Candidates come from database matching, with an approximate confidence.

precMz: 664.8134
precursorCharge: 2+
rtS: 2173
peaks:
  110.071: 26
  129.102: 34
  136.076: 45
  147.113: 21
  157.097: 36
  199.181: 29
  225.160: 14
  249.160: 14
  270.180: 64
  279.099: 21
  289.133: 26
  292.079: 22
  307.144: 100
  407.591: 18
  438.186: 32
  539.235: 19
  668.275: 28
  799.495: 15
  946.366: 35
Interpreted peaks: y1 +K (147.113), y2 +C(+57.02) (307.144), y3 +M (438.186), y4 +T (539.235), y5 +E (668.275), y7 +YD (946.366), b2 +VG (157.097), b3 +L (270.180), y2-H2O (289.133), a2 (129.102), int(YD) (279.099), int(MC(+57.02)) (292.079), imm. Y (136.076)
Proposed sequence: VGLIYDETMC(+57.02)K
How sure: very strong
Chemical formula: C57H93N13O19S2
Share of listed intensity explained: 81%
Bonds covered: 8 of 10
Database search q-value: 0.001
Order not shown by the fragments: V1-G2, Y5-D6

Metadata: Source organism: Arabidopsis thaliana. Sample details: material: flowers; genotype: ILP1-GFP transgenic; treatment: pull-down with ILP1-GFP bait; extract: GFP-Trap immunoprecipitate. The digestion used trypsin. Peptides were fragmented with HCD and the spectra were recorded on LTQ Orbitrap Elite.